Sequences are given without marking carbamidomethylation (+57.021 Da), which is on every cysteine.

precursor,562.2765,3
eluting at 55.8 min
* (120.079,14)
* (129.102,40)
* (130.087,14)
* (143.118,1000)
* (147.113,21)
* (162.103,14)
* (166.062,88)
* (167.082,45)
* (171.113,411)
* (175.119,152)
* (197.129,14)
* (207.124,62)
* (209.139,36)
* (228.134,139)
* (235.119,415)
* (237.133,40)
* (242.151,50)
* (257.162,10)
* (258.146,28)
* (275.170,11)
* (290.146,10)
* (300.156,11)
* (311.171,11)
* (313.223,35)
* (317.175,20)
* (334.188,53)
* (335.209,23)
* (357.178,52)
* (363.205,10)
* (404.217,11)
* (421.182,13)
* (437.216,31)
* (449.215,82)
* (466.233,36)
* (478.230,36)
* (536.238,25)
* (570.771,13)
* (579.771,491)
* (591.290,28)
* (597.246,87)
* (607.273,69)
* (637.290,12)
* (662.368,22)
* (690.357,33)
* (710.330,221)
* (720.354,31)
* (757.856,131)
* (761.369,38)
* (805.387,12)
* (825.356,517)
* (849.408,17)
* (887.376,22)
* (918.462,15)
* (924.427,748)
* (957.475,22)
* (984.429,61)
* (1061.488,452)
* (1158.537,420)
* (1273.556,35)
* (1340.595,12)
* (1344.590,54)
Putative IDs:
1. AVGLADPHVDICFDR [high]
Theoretical neutral mass: 1683.8039 Da; Matched intensity: 87%; Backbone bonds with an ion: 13 of 14; Protein match: Protein kinase domain-containing protein (SMACR_04121, A0A8S8ZJT8); Residues whose order the peaks leave open: A1-V2
Fragment ions:
175.119 → y1 +R
290.146 → y2 +D
437.216 → y3 +F
597.246 → y4 +C
710.330 → y5 +I
825.356 → y6 +D
924.427 → y7 +V
1061.488 → y8 +H
1158.537 → y9 +P
579.771 → y9++
1273.556 → y10 +D
637.290 → y10++
1344.590 → y11 +A
757.856 → y13++ +GL
171.113 → b2 +AV
228.134 → b3 +G
570.771 → y9-H2O++
957.475 → b10-H2O
143.118 → a2
207.124 → int PH-CO
209.139 → int HV-CO
235.119 → int PH
237.133 → int HV
242.151 → int GLA
300.156 → int LAD
334.188 → int PHV
357.178 → int GLAD
421.182 → int ADPH
449.215 → int DPHV
120.079 → Imm-F

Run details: organism=Sordaria macrospora. Experimental condition: strain: R19027 (wild type); genotype: wild type; genome: PRJNA391581; material: mycelium; time: 7 days; medium: BMM liquid medium; method: trypsin digestion, pH 8. The digesting enzyme was trypsin.